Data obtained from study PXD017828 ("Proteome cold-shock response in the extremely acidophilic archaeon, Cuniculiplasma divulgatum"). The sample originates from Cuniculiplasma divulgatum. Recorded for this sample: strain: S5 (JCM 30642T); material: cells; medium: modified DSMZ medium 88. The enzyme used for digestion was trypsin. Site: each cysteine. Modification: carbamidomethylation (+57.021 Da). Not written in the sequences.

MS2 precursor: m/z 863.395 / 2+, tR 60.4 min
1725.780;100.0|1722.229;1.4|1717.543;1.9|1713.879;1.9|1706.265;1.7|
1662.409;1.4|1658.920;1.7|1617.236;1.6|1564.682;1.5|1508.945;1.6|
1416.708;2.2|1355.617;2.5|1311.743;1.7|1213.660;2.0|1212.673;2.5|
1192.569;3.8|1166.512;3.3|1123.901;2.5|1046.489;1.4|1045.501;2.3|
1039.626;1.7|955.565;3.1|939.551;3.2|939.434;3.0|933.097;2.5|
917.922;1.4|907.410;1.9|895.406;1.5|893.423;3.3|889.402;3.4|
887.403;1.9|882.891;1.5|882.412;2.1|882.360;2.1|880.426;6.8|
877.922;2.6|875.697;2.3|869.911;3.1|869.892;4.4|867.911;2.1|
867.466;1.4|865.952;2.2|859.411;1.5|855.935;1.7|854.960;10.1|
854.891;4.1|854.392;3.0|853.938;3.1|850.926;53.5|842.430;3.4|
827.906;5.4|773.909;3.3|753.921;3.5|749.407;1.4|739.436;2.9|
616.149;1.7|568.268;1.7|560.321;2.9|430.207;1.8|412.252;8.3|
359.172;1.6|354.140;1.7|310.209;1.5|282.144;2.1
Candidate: QGNAYFGVSEYTDFK - good, 90%
Modifications: none; Calculated mass: 1724.7682 Da; Explained intensity: 39%; Bonds covered: 4 of 14; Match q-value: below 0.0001; From protein: Large ribosomal subunit protein uL5 (rpl5, A0A1N5VXM5); Taxon: Cuniculiplasma divulgatum; Precursor neutral mass: 1724.775 Da
Peak annotations: 354.140 (b4-NH3+); 854.392 (p-H2O++); 854.891 (p-NH3++); 889.402 (y7+); 907.410 (b9-NH3+); 1045.501 (y9+); 1192.569 (y10+); 1355.617 (y11+); 1725.780 (p+)